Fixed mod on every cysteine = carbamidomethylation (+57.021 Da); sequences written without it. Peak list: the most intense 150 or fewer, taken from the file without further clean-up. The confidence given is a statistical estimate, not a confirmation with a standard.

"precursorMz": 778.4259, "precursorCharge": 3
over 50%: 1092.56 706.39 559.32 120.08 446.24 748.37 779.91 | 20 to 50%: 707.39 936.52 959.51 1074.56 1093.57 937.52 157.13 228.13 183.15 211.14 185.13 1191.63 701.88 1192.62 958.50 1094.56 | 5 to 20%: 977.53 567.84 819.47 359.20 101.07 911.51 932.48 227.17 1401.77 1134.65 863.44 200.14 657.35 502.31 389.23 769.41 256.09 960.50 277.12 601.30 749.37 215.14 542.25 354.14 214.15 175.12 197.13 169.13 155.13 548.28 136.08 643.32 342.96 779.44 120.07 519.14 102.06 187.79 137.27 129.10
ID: ALPVFEQFPLVDGTLFLSPSR
Assignment confidence: 99%
Also possible: none
Mods: none
Bonds covered: 12 of 20
Source protein: Headcase protein homolog (HECA, Q9UBI9)
Precursor neutral mass: 2332.256 Da
Annotated peaks: [(175.12, "y1"), (359.20, "y3"), (446.24, "y4"), (559.32, "y5"), (706.39, "y6"), (819.47, "y7"), (977.53, "y9"), (1092.56, "y10"), (1191.63, "y11"), (1401.77, "y13"), (185.13, "b2"), (657.35, "b6"), (932.48, "b8"), (959.51, "y9-H2O"), (1074.56, "y10-H2O"), (157.13, "a2"), (169.13, "int(PV-CO)"), (183.15, "int(LP-CO)"), (197.13, "int(PV)"), (211.14, "int(LP)"), (215.14, "int(TL)"), (277.12, "int(FE)"), (748.37, "int(PVFEQF)"), (101.07, "Q immonium"), (120.08, "F immonium"), (707.39, "y6 M+1"), (749.37, "int(PVFEQF) M+1"), (960.50, "y9-H2O M+1"), (1093.57, "y10 M+1"), (1094.56, "y10 M+2")]

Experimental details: Derived from Homo sapiens. Experimental condition: material: FFPE prostate tissue; extract: whole cell protein extract; method: super-SILAC spike-in, SAX fractionation, Q Exactive. The proteins had been digested by trypsin. Fragmentation type: HCD.